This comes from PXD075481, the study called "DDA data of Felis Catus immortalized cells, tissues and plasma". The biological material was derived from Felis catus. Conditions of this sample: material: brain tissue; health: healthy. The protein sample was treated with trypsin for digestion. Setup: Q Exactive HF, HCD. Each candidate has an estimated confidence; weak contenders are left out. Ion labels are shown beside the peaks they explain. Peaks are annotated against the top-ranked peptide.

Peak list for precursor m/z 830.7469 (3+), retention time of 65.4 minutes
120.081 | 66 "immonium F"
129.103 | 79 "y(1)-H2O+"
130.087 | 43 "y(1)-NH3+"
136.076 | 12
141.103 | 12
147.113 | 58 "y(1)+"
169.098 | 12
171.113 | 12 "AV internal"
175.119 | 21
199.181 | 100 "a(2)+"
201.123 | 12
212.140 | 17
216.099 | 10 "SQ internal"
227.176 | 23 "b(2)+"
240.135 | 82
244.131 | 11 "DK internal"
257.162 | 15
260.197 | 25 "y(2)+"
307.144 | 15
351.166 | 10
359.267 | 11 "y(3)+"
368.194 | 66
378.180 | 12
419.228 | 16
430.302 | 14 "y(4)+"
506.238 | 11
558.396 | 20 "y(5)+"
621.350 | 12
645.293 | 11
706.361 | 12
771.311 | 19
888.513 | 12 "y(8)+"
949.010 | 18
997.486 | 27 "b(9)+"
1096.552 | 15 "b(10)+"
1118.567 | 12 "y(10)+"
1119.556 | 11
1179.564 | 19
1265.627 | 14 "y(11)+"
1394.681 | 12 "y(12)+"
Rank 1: IINNGHSFNVEFDDSQDKAVLK - 0.99
Molecular formula: C109H168N30O37
Calculated mass: 2489.2187 Da
Mass error: +0.1 ppm
Cleavages seen: 11 of 21
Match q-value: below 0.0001
Protein match: Carbonic anhydrase (CA2, A0ABI7XXQ5)
Location: 62-83
Organism: Felis catus
Neutral mass: 2489.219 Da
Stretches of unproven order: N3-N9, S15-D17